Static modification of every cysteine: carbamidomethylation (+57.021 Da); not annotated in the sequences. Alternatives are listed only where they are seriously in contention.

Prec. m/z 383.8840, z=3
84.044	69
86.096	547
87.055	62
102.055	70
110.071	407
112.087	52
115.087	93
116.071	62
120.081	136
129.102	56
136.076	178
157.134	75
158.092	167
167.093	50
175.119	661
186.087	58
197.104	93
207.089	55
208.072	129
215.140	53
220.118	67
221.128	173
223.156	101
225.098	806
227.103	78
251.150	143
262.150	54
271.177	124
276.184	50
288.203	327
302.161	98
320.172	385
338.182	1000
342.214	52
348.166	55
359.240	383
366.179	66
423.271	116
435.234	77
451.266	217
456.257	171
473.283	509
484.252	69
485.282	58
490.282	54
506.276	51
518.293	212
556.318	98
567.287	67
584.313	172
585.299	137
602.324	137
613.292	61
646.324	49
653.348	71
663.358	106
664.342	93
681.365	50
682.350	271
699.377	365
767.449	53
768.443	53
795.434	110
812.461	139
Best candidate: LSHLPENALR
How sure: 0.99
PTMs: none | Chemical formula: C50H84N16O15 | Calculated mass: 1148.6302 Da | Share of listed intensity explained: 77% | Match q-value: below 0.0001 | Source protein: Tsp1 domain TSP12 (Precursor),related protein (TGME49_279420, S8G720) | Protein positions: 527-536 | Protein's organism: Toxoplasma gondii | Precursor neutral mass: 1148.630 Da | Residues whose order the peaks leave open: L1-H3
Peak identities:
175.119	y1
288.203	y2
359.240	y3
473.283	y4
602.324	y5
699.377	y6
812.461	y7
338.182	b3
451.266	b4
158.092	y1-17
271.177	y2-17
342.214	y3-17
456.257	y4-17
584.313	y5-18
585.299	y5-17
681.365	y6-18
682.350	y6-17
795.434	y7-17
320.172	b3-18
423.271	a4
186.087	internal-NA
197.104	internal-SH-28
207.089	internal-SH-18
223.156	internal-HL-28
225.098	internal-SH
227.103	internal-PE
251.150	internal-HL
435.234	internal-SHLP
84.044	imm(E-18)
86.096	imm(L/I)
87.055	imm(N)
102.055	imm(E)
110.071	imm(H)
112.087	imm(R-17)

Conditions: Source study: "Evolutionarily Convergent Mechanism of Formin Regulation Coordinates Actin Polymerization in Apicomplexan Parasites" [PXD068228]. The sample comes from Toxoplasma gondii ME49. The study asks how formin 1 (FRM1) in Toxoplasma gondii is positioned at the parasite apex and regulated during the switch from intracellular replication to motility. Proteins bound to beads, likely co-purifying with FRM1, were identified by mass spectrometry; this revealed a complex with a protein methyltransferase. Digest: trypsin. These spectra were measured on Orbitrap Eclipse.